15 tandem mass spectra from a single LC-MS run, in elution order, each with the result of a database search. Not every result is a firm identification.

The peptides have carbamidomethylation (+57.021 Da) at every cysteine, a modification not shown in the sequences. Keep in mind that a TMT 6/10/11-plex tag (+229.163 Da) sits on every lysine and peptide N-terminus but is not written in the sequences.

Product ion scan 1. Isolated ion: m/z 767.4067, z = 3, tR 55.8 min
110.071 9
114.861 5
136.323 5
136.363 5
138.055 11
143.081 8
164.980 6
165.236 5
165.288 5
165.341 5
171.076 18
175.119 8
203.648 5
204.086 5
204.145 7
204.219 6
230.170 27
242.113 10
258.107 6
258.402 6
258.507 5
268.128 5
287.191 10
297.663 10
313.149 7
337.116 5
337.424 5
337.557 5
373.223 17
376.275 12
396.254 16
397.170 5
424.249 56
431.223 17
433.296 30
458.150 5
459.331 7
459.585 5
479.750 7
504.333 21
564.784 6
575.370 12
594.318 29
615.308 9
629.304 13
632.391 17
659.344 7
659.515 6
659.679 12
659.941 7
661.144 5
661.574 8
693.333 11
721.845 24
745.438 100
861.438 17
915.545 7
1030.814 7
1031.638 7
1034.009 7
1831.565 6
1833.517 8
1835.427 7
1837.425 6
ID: GHP[+15.9949]GPP[+15.9949]GPP[+15.9949]GEQGLP[+15.9949]GAAGK
Estimated probability: 70%
Other candidates: anything else - 30%
Explained peaks:
376.28: y1+
433.30: y2+
504.33: y3+
575.37: y4+
632.39: y5+
745.44: y6+
373.22: y6++
915.55: y8+
287.19: b1+
424.25: b2+
594.32: b4+
297.66: b4++
861.44: b7+
431.22: b7++
479.75: b8++
564.78: b10++
629.30: b11++
693.33: b12++
721.85: b13++
396.25: a2+
143.08: internal-AA
171.08: internal-P[+15.9949]G
242.11: internal-P[+15.9949]GA
258.11: internal-EQ
268.13: internal-P[+15.9949]GP
313.15: internal-P[+15.9949]GAA
397.17: internal-PP[+15.9949]GE
110.07: Imm-H
230.17: cleaved tag

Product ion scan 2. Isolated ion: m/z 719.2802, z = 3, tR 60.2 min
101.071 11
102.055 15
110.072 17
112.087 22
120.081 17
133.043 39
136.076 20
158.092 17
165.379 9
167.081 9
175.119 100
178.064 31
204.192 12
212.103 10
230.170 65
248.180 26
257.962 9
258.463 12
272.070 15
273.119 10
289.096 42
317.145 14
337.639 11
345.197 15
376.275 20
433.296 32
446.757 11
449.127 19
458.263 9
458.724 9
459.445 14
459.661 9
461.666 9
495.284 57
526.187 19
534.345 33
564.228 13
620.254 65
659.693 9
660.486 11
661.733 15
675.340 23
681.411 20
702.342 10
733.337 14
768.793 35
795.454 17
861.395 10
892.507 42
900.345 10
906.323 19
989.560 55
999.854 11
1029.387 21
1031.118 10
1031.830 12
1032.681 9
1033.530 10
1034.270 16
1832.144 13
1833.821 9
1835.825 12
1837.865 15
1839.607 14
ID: DCDLQEDEACYNCGR with a sodium ion in place of a proton (+21.982 Da); the site is not settled
Estimated probability: 90%
Explained peaks:
175.12: y1+
900.35: y7+
1029.39: y8+
768.79: y12++
906.32: y14++
345.20: b1+
620.25: b3+
733.34: b4+
861.40: b5+
158.09: y1-NH3+
101.07: Imm-Q
102.06: Imm-E
112.09: Imm-R-NH3
133.04: Imm-C(cam)
136.08: Imm-Y
230.17: cleaved tag

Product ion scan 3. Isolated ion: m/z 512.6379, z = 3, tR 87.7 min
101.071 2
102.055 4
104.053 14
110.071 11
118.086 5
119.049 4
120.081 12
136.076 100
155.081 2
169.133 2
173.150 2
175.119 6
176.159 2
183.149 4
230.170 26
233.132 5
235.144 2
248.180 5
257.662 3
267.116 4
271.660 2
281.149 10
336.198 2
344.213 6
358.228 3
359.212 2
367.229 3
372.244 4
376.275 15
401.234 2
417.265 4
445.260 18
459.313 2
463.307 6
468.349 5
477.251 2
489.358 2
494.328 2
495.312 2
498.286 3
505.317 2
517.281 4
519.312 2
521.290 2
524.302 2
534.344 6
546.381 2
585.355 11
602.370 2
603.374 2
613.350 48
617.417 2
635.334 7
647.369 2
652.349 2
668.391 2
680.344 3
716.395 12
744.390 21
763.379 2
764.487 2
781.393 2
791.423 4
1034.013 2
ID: QYNVGPLASK isolated at M+1
Estimated probability: 99%
Monoisotopic mass: 1533.8921 Da | Matched intensity: 40% | Bonds covered: 7 of 9 | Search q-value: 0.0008
Explained peaks:
376.28: y1+
463.31: y2+
534.34: y3+
358.23: b1+
521.29: b2+
635.33: b3+
791.42: b5+
716.40: b4-H2O+
101.07: Imm-Q
136.08: Imm-Y
230.17: cleaved tag

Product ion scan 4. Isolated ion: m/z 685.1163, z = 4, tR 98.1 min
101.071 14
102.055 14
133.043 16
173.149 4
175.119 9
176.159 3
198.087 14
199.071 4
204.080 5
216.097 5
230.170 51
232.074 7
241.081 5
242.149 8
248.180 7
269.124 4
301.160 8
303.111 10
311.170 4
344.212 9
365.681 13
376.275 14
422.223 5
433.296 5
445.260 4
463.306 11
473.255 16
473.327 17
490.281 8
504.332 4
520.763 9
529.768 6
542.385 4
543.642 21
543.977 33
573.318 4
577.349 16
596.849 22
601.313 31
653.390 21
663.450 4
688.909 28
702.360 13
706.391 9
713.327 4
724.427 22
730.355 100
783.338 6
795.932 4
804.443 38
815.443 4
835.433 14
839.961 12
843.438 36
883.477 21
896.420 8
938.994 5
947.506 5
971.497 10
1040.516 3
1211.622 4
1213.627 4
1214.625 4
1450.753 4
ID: NEQELQSACAALKEENSK isolated at M+1
Estimated probability: 99%
Monoisotopic mass: 2735.4368 Da | Matched intensity: 76% | Bonds covered: 17 of 17 | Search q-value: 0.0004
Explained peaks:
376.28: y1+
463.31: y2+
577.35: y3+
706.39: y4+
835.43: y5+
596.85: y6++
653.39: y7++
688.91: y8++
724.43: y9++
804.44: y10++
839.96: y11++
883.48: y12++
947.51: y13++
344.21: b1+
473.26: b2+
601.31: b3+
730.36: b4+
843.44: b5+
971.50: b6+
795.93: y10-NH3++
938.99: y13-NH3++
713.33: b4-NH3+
1040.52: b7-H2O+
445.26: a2+
573.32: a3+
702.36: a4+
815.44: a5+
198.09: internal-QS-H2O
204.08: internal-AC-CO
216.10: internal-QS
232.07: internal-AC
242.15: internal-LQ
303.11: internal-ACA
542.39: internal-ALK
101.07: Imm-Q
102.06: Imm-E
133.04: Imm-C(cam)
230.17: cleaved tag

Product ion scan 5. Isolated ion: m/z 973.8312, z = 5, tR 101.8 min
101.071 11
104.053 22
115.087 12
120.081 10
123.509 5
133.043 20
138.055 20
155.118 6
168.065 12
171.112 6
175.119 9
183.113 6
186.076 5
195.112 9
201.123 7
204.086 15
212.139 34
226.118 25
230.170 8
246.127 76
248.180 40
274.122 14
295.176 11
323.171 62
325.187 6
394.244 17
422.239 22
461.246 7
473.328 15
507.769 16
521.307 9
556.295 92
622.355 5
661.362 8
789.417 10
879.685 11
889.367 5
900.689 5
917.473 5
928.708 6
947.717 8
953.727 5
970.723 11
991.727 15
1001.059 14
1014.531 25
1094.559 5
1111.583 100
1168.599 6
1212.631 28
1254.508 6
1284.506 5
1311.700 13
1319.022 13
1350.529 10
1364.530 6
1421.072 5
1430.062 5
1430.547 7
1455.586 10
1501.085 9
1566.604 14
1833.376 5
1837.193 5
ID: CIPASFHCDEESDCPDRSDEFGCMPPQVVTPPQQSIQASR isolated at M+1
Estimated probability: 85%
Other candidates: anything else - 15%
Monoisotopic mass: 4863.1295 Da | Matched intensity: 62% | Bonds covered: 16 of 39 | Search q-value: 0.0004
Explained peaks:
175.12: y1+
461.25: y4+
661.36: y6+
789.42: y7+
917.47: y8+
1014.53: y9+
507.77: y9++
1111.58: y10+
556.30: y10++
1212.63: y11+
1311.70: y12+
889.37: b13++
1254.51: b19++
1319.02: b20++
879.69: b20+++
928.71: b21+++
1421.07: b22++
947.72: b22+++
1501.09: b23++
1001.06: b23+++
1566.60: b24++
1094.56: y10-NH3+
183.11: internal-VT-H2O
195.11: internal-PP
201.12: internal-VT
226.12: internal-PQ
323.17: internal-PPQ
325.19: internal-PQV
422.24: internal-PPQV
521.31: internal-PPQVV
622.36: internal-PPQVVT
101.07: Imm-Q
104.05: Imm-M
120.08: Imm-F
133.04: Imm-C(cam)
230.17: cleaved tag

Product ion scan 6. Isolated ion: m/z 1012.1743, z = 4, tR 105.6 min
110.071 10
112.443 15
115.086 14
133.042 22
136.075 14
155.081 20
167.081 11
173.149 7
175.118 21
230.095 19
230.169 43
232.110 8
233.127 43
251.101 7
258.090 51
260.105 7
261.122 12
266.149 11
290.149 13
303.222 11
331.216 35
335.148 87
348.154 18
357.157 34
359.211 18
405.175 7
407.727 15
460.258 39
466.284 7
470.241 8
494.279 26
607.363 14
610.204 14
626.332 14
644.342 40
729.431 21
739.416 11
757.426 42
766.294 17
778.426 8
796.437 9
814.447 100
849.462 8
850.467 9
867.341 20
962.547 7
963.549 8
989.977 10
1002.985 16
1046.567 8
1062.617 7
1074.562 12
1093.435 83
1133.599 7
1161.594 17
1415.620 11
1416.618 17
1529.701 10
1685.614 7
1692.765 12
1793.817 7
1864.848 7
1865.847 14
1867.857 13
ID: ETPSLGPYSPCVLCTCNGHSETCDPETGVCDCR isolated at M+1
Estimated probability: 70%
Other candidates: ETPSLGPYSPCVLCTCN[+0.9840]GHSETCDPETGVCDCR - 20%
Deamidation and a 13C precursor both add about 1 Da.
Explained peaks (first sequence):
175.12: y1+
335.15: y2+
610.20: y4+
766.29: y6+
867.34: y7+
1093.44: y9+
1685.61: y14+
359.21: b1+
460.26: b2+
644.34: b4+
757.43: b5+
814.45: b6+
1074.56: b8+
1161.59: b9+
626.33: b4-H2O+
739.42: b5-H2O+
796.44: b6-H2O+
331.22: a1+
729.43: a5+
1046.57: a8+
1133.60: a9+
155.08: internal-GP
230.10: internal-PC-CO
232.11: internal-CV-CO
233.13: internal-PY-CO
251.10: internal-YS
258.09: internal-PC
260.11: internal-CV
261.12: internal-PY
348.15: internal-PYS
357.16: internal-PCV
405.18: internal-GPYS
470.24: internal-PCVL
110.07: Imm-H
133.04: Imm-C(cam)
136.08: Imm-Y
230.17: cleaved tag

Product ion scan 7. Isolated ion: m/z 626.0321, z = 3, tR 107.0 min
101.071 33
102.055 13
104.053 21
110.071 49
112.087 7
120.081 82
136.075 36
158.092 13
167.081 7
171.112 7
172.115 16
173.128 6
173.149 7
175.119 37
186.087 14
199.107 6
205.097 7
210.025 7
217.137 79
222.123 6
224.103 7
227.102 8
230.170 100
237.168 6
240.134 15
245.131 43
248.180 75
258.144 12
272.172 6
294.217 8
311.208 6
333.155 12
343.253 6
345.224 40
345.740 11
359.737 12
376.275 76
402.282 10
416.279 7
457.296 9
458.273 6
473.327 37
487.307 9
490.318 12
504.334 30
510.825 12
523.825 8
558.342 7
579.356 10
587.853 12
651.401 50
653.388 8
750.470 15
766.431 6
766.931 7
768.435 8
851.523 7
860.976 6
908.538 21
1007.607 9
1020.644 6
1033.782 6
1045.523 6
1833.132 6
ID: KMISQQLEDLGR
Estimated probability: 60%
Other candidates: anything else - 40%
Explained peaks:
175.12: y1+
345.22: y3+
1045.52: y9+
294.22: b1++
359.74: b2++
416.28: b3++
523.83: b5++
587.85: b6++
766.43: b9++
158.09: y1-NH3+
101.07: Imm-Q
102.06: Imm-E
104.05: Imm-M
112.09: Imm-R-NH3
230.17: cleaved tag
766.93: b9++ isotope

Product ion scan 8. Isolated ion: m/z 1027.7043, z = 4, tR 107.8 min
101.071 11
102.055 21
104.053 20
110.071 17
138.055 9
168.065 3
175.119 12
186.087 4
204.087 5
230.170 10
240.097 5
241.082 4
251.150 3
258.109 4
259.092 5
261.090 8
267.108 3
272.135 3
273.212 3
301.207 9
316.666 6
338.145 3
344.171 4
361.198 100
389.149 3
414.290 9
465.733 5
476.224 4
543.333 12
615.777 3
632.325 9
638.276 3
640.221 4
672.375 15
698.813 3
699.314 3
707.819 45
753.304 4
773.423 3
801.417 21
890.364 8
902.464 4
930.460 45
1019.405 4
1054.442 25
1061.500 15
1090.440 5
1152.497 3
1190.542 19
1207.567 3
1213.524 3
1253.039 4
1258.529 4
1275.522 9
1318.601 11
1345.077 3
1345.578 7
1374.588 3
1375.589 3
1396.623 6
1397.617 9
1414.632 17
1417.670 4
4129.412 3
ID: ALEEEEMEQVGQAEHLEEEHDPSPEEQDRDWR isolated at M+2
Estimated probability: 45%
Other candidates: ALEEEEMEQVGQ[+0.9840]AEHLEEEHDPSPEEQDRDWR isolated at M+1 - 45%
Deamidation and a 13C precursor both add about 1 Da.
Explained peaks (first sequence):
175.12: y1+
361.20: y2+
476.22: y3+
632.33: y4+
316.67: y4++
615.78: y9++
1414.63: y11+
707.82: y11++
1152.50: y18++
1345.08: y22++
301.21: b1+
414.29: b2+
543.33: b3+
672.38: b4+
801.42: b5+
930.46: b6+
1061.50: b7+
1190.54: b8+
1318.60: b9+
1417.67: b10+
344.17: y2-NH3+
1213.52: y9-NH3+
1396.62: y11-H2O+
1397.62: y11-NH3+
698.81: y11-H2O++
273.21: a1+
773.42: a5+
902.46: a6+
186.09: internal-GQ
240.10: internal-EQ-H2O
241.08: internal-EE-H2O
251.15: internal-HL
258.11: internal-EQ
259.09: internal-EE
261.09: internal-EM
267.11: internal-EH
272.14: internal-DR
338.15: internal-AEH
389.15: internal-MEQ
101.07: Imm-Q
102.06: Imm-E
104.05: Imm-M
110.07: Imm-H
230.17: cleaved tag
699.31: y11-H2O++ isotope
1345.58: y22++ isotope

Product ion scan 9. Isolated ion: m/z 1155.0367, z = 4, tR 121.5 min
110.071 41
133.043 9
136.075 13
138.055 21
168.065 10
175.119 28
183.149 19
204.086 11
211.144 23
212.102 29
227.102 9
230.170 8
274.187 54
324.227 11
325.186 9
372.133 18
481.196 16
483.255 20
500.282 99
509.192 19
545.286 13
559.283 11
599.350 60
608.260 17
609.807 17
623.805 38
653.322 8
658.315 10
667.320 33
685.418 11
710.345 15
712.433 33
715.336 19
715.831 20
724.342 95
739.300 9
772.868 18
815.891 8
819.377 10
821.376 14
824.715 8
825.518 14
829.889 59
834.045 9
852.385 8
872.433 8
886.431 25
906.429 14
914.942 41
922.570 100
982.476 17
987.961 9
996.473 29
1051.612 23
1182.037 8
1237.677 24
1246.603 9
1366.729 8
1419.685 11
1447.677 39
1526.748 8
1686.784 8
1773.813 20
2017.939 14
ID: VRAEGQSCESNPNLGYPCNHVMLSCCEGEEPLIVPEVR isolated at M+1
Estimated probability: 98%
Monoisotopic mass: 4615.1225 Da | Matched intensity: 88% | Bonds covered: 26 of 37 | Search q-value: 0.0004
Explained peaks:
175.12: y1+
274.19: y2+
500.28: y4+
599.35: y5+
712.43: y6+
825.52: y7+
922.57: y8+
1051.61: y9+
1237.68: y11+
1366.73: y12+
1526.75: y13+
1686.78: y14+
1773.81: y15+
2017.94: y17+
685.42: b4+
559.28: b8++
1246.60: b9+
623.81: b9++
667.32: b10++
1447.68: b11+
724.34: b11++
772.87: b12++
829.89: b13++
886.43: b14++
914.94: b15++
996.47: b16++
1182.04: b19++
834.05: b20+++
483.26: y4-NH3+
658.32: b10-H2O++
715.34: b11-H2O++
715.83: b11-NH3++
821.38: b13-NH3++
906.43: b15-NH3++
987.96: b16-NH3++
1419.69: a11+
183.15: internal-PL-CO
211.14: internal-PL
212.10: internal-NP
227.10: internal-EP
324.23: internal-PLI
325.19: internal-PNL
372.13: internal-PCN
509.19: internal-PCNH
608.26: internal-PCNHV
739.30: internal-PCNHVM
110.07: Imm-H
133.04: Imm-C(cam)
136.08: Imm-Y
230.17: cleaved tag

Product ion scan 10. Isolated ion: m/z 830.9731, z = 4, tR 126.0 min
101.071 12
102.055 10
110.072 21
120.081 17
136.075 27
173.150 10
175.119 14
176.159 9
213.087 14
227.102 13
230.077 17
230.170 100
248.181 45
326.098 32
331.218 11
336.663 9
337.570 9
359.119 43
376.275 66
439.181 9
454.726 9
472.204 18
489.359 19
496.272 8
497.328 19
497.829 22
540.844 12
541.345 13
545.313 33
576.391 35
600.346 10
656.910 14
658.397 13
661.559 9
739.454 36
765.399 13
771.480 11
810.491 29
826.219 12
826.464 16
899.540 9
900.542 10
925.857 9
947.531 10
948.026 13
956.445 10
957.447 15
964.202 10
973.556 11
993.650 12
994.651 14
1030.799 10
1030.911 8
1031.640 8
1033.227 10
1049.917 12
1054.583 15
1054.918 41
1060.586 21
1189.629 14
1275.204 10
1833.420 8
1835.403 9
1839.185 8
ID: TVDLLAGLGAERPETANTAQSPYKK isolated at M+3
Estimated probability: 80%
Other candidates: TVDLLAGLGAERPETAN[+0.9840]TAQSPYKK isolated at M+2 - 5%; anything else - 15%
Deamidation and a 13C precursor both add about 1 Da.
Explained peaks (first sequence):
376.28: y1+
993.65: y4+
497.33: y4++
540.84: y5++
331.22: b1+
545.31: b3+
658.40: b4+
771.48: b5+
899.54: b7+
826.46: b14++
101.07: Imm-Q
102.06: Imm-E
136.08: Imm-Y
230.17: cleaved tag
497.83: y4++ isotope
541.35: y5++ isotope
900.54: b7+ isotope
994.65: y4+ isotope

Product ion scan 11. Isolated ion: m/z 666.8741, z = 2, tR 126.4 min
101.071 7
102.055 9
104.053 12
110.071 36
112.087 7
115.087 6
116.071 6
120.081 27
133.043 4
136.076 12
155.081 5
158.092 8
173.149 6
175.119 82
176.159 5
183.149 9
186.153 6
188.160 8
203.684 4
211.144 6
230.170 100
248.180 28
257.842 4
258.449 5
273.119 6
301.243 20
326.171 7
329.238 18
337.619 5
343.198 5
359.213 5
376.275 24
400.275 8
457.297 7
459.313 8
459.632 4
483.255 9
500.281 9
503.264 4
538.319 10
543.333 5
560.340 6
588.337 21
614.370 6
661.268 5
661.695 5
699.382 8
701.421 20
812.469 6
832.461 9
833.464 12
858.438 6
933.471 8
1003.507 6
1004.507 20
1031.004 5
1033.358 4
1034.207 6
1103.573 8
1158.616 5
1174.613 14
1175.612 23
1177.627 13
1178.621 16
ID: VAGMLMPLDR isolated at M+1
Estimated probability: 99%
Monoisotopic mass: 1330.7304 Da | Matched intensity: 49% | Bonds covered: 7 of 9 | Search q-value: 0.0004
Explained peaks:
175.12: y1+
500.28: y4+
1003.51: y9+
329.24: b1+
400.28: b2+
457.30: b3+
588.34: b4+
701.42: b5+
832.46: b6+
158.09: y1-NH3+
273.12: y2-NH3+
483.26: y4-NH3+
301.24: a1+
560.34: a4+
326.17: internal-PLD
104.05: Imm-M
112.09: Imm-R-NH3
230.17: cleaved tag
833.46: b6+ isotope
1004.51: y9+ isotope

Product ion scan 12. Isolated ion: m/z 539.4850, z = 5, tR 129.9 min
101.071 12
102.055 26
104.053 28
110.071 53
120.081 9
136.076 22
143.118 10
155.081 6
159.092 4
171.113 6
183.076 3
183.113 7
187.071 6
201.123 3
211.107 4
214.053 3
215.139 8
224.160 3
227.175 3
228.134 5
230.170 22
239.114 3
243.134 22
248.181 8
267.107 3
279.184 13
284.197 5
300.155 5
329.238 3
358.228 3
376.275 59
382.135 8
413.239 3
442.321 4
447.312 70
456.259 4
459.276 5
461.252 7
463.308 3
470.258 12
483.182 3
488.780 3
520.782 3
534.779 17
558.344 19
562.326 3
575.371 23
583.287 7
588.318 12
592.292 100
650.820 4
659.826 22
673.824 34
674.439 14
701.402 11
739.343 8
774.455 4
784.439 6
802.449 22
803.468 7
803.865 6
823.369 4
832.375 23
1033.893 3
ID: GATELTHEDYMEGILEVQAK isolated at M+1
Estimated probability: 99%
Monoisotopic mass: 2691.3831 Da | Matched intensity: 86% | Bonds covered: 16 of 19 | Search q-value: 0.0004
Explained peaks:
376.28: y1+
447.31: y2+
224.16: y2++
575.37: y3+
674.44: y4+
358.23: b2+
459.28: b3+
588.32: b4+
701.40: b5+
802.45: b6+
470.26: b7++
534.78: b8++
592.29: b9++
673.82: b10++
739.34: b11++
803.87: b12++
832.38: b13++
558.34: y3-NH3+
784.44: b6-H2O+
461.25: b7-H2O++
583.29: b9-H2O++
823.37: b13-H2O++
774.46: a6+
143.12: internal-GI-CO
171.11: internal-GI
187.07: internal-EG
215.14: internal-LT
227.18: internal-IL
228.13: internal-VQ
239.11: internal-TH
243.13: internal-EL
267.11: internal-HE
284.20: internal-GIL
300.16: internal-EGI
382.14: internal-HED
413.24: internal-EGIL
483.18: internal-THED
101.07: Imm-Q
102.06: Imm-E
104.05: Imm-M
110.07: Imm-H
136.08: Imm-Y
230.17: cleaved tag

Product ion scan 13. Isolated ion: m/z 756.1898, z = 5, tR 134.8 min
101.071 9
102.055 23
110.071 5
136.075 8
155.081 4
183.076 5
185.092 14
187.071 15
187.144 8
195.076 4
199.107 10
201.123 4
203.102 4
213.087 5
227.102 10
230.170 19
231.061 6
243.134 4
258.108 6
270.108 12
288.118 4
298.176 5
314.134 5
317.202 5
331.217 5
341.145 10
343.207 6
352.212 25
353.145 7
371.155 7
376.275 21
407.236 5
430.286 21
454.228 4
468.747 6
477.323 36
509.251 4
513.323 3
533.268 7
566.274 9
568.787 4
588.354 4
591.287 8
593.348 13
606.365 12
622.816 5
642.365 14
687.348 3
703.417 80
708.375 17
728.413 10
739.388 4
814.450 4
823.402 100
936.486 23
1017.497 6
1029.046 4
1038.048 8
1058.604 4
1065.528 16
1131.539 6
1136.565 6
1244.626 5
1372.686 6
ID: SLYDDIEAGETTLP[+15.9949]GDAIHTMIENLQPETK isolated at M+1
Estimated probability: 70%
Other candidates: SLYDDIEAGETTLPGDAIHTM[+15.9949]IENLQPETK isolated at M+1 - 20%
These differ only in where the modification sits.
Explained peaks (first sequence):
376.28: y1+
477.32: y2+
606.37: y3+
703.42: y4+
352.21: y4++
1058.60: y7+
317.20: b1+
430.29: b2+
593.35: b3+
708.38: b4+
823.40: b5+
936.49: b6+
1065.53: b7+
1136.57: b8+
588.35: y3-H2O+
343.21: y4-H2O++
814.45: y5-NH3+
407.24: y5-H2O++
185.09: internal-TT-H2O
187.07: internal-GE
199.11: internal-PE-CO
203.10: internal-TT
227.10: internal-PE
231.06: internal-DD
243.13: internal-IE
258.11: internal-EAG
270.11: internal-GET-H2O
288.12: internal-GET
101.07: Imm-Q
102.06: Imm-E
110.07: Imm-H
136.08: Imm-Y
230.17: cleaved tag

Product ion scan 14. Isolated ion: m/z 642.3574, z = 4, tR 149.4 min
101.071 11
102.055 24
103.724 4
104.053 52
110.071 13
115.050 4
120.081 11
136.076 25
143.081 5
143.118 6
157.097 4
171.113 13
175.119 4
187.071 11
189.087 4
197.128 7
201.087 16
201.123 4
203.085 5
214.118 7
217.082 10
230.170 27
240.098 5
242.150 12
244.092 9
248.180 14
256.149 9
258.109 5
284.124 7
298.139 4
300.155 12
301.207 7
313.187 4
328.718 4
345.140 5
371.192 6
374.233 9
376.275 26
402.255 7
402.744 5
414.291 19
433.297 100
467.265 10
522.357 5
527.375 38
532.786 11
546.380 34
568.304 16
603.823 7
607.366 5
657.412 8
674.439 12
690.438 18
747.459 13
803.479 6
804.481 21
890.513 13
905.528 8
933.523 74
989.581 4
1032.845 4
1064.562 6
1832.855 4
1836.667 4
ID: ALIYGGEMAAAVAEVSEQLGK isolated at M+1
Estimated probability: 99%
Monoisotopic mass: 2564.3926 Da | Matched intensity: 80% | Bonds covered: 15 of 20 | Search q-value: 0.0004
Explained peaks:
376.28: y1+
433.30: y2+
546.38: y3+
674.44: y4+
803.48: y5+
890.51: y6+
989.58: y7+
301.21: b1+
414.29: b2+
527.38: b3+
690.44: b4+
747.46: b5+
804.48: b6+
933.52: b7+
1064.56: b8+
657.41: y4-NH3+
905.53: a7+
115.05: internal-GG
143.08: internal-AA
143.12: internal-AV-CO
171.11: internal-AV
187.07: internal-GE
189.09: internal-SE-CO
201.09: internal-AE
203.09: internal-MA
214.12: internal-AAA
217.08: internal-SE
240.10: internal-EQ-H2O
242.15: internal-QL
244.09: internal-GGE
258.11: internal-EQ
300.16: internal-VAE
313.19: internal-AAAV
345.14: internal-SEQ
371.19: internal-EQL
101.07: Imm-Q
102.06: Imm-E
104.05: Imm-M
136.08: Imm-Y
230.17: cleaved tag

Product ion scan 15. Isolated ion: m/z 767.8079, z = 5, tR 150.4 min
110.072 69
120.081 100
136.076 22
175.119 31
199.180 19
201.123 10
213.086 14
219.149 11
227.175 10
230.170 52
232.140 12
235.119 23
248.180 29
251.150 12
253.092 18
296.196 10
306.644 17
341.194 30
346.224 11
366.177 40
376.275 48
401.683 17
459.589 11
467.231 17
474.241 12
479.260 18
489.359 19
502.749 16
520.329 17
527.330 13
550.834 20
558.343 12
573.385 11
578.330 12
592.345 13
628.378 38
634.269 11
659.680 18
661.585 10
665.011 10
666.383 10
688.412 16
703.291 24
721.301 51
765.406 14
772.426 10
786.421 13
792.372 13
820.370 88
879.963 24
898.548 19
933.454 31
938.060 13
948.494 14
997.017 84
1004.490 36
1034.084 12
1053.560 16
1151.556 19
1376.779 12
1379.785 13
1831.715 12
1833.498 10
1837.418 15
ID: EDCSVLAFVLDHLLPHTQNAEDKDTPALAR isolated at M+1
Estimated probability: 90%
Monoisotopic mass: 3832.9824 Da | Matched intensity: 63% | Bonds covered: 16 of 29 | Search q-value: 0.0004
Explained peaks:
175.12: y1+
527.33: y5+
628.38: y6+
550.83: y8++
765.41: y12++
879.96: y14++
948.49: y15++
997.02: y16++
665.01: y16+++
1053.56: y17++
474.24: b2+
634.27: b3+
721.30: b4+
820.37: b5+
933.45: b6+
1004.49: b7+
1151.56: b8+
703.29: b4-H2O+
792.37: a5+
199.18: internal-LL-CO
227.18: internal-LL
235.12: internal-PH
251.15: internal-HL
253.09: internal-DH
366.18: internal-LDH
479.26: internal-LDHL
110.07: Imm-H
120.08: Imm-F
230.17: cleaved tag

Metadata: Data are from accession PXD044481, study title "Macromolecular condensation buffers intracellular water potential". The material is from Mus musculus. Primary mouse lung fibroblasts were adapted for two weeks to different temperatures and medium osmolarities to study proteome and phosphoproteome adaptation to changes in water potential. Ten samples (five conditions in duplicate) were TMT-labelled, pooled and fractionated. Sample details: material: primary lung fibroblasts; tmt channels: control, hypoosmotic, hyperosmotic, low temperature, high temperature (duplicates) mixed in one run. Protease: trypsin. Precursors were fragmented using HCD; instrument: Q Exactive.